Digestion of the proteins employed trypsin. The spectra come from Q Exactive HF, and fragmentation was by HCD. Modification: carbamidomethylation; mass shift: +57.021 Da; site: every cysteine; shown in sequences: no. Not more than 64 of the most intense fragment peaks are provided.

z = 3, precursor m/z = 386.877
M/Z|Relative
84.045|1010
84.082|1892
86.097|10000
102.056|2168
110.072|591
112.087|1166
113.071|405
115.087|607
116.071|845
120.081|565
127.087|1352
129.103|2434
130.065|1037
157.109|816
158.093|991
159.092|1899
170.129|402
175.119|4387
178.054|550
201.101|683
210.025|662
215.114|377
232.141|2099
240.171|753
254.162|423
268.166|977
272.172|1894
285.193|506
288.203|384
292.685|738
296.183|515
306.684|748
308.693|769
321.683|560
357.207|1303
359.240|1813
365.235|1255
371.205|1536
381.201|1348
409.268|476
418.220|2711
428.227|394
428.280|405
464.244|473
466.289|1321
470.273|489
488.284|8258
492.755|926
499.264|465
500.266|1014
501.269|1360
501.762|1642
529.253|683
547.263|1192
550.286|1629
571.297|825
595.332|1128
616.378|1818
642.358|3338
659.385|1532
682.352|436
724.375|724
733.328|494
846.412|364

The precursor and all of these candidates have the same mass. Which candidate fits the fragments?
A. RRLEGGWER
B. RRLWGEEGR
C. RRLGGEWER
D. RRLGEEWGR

Which one? D, RRLGEEWGR. How many b and y ions does each candidate match? 9 for A, 8 for B, 7 for C and 12 for D.

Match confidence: confident, 99%
Fragment ions:
mz,ion
84.045,immonium E-H2O
86.097,immonium L/I
102.056,immonium E
112.087,immonium R-NH3
157.109,b2++
158.093,y1-NH3+
159.092,immonium W
175.119,y1+
201.101,y3-NH3++
215.114,y2-NH3+
232.141,y2+
296.183,b2-NH3+
306.684,b5++
371.205,b6++
381.201,precursor-NH3+++
409.268,b3-NH3+
418.220,y3+
464.244,b7++
466.289,b4-NH3+
492.755,b8++
501.762,y8++
529.253,y4-H2O+
547.263,y4+
595.332,b5-NH3+
724.375,b6-NH3+
733.328,y6+
846.412,y7+